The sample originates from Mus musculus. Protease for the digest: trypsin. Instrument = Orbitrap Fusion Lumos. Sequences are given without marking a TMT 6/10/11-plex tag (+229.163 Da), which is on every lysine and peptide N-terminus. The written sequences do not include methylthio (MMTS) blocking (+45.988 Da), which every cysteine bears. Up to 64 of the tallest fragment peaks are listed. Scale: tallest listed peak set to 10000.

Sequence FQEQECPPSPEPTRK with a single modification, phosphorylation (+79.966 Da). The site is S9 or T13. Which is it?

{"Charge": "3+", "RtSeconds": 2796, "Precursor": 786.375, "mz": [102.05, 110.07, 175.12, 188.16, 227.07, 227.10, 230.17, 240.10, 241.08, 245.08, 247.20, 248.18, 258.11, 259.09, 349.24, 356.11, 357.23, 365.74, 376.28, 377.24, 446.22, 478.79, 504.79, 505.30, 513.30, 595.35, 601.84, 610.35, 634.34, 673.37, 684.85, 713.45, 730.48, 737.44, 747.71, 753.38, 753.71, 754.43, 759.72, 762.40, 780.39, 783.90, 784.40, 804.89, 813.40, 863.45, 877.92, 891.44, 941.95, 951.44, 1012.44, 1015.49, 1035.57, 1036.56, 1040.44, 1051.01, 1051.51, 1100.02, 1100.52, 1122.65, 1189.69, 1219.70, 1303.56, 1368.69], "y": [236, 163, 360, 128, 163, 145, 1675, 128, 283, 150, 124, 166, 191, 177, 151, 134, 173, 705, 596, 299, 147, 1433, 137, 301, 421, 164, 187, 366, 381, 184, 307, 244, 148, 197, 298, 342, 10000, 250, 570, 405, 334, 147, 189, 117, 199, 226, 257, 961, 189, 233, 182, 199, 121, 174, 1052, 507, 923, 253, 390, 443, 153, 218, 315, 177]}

It is on S9, making the peptide FQEQECPPS(ph)PEPTRK. ion(s): y_4++ at 365.74, y_6++ at 478.79 and y_4 at 730.48 | fits: S9 | does not fit: T13.

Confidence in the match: 0.99
Peak annotations: parent-H3PO4+++ (753.71), cleaved tag (230.17), y_6++ (478.79), b_6 (1040.44), b_5 (891.44), y_4++ (365.74), y_1 (376.28), y_8-H3PO4 (1122.65), y_7-H3PO4++ (513.30), b_4 (762.40), b_3 (634.34), y_9-H3PO4++ (610.35), b_9-H3PO4 (1303.56), y_10-H3PO4++ (684.85), b_2 (505.30), b_1 (377.24), y_13-H3PO4++ (877.92), y_4-NH3 (713.45), imm(E) (102.05), a_5 (863.45), y_9-H3PO4 (1219.70), y_12-H3PO4++ (813.40), QE internal (258.11), y_14-H3PO4++ (941.95), a_6 (1012.44), y_10-H3PO4 (1368.69), y_4-NH3++ (357.23), a_1 (349.24), y_4 (730.48), PE internal (227.10), QE-H2O internal (240.10)